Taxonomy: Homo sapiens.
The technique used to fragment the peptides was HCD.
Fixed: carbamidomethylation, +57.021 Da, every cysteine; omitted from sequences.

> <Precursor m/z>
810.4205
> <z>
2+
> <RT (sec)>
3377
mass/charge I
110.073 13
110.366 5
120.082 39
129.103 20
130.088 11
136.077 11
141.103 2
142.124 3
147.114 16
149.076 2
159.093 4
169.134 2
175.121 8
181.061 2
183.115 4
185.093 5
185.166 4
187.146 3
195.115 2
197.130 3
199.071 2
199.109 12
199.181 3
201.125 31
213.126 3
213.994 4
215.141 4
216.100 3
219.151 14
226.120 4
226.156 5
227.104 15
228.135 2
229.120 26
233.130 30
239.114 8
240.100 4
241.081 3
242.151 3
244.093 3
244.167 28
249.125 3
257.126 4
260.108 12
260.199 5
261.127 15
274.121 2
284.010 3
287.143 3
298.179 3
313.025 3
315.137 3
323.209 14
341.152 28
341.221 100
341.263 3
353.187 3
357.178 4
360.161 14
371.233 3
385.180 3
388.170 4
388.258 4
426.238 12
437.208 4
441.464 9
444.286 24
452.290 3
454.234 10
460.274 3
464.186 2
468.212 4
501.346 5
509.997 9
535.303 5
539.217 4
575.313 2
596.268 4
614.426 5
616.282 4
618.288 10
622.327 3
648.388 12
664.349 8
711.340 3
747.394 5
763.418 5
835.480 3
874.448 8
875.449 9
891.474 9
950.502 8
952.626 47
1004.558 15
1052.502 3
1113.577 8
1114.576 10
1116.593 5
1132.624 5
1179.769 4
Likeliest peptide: DLMQQLQDLGHPPK (prob. 0.99)
PTMs: none | Monoisotopic mass: 1618.8137 Da | Mass error: +7.8 ppm | Explained intensity: 41% | Backbone bonds with an ion: 11 of 13 | Protein: Peroxisomal biogenesis factor 19 (PEX19, P40855) | Precursor neutral mass: 1618.826 Da | Order taken from the database: D1-L2, G10-H11
Labelled peaks: y1 = 147.11, y2 = 244.17, y3 = 341.22, y5 = 535.30, y6 = 648.39, y7 = 763.42, y8 = 891.47, y9 = 1004.56, y10 = 1132.62, b2 = 229.12, b3 = 360.16, b5 = 616.28, y1-H2O = 129.10, y1-NH3 = 130.09, y2-H2O = 226.16, y3-H2O = 323.21, y8-NH3 = 874.45, y11-NH3²⁺ = 622.33, a2 = 201.13, LQD internal = 357.18, MQQ internal = 388.17, immonium H = 110.07, y8-NH3+i = 875.45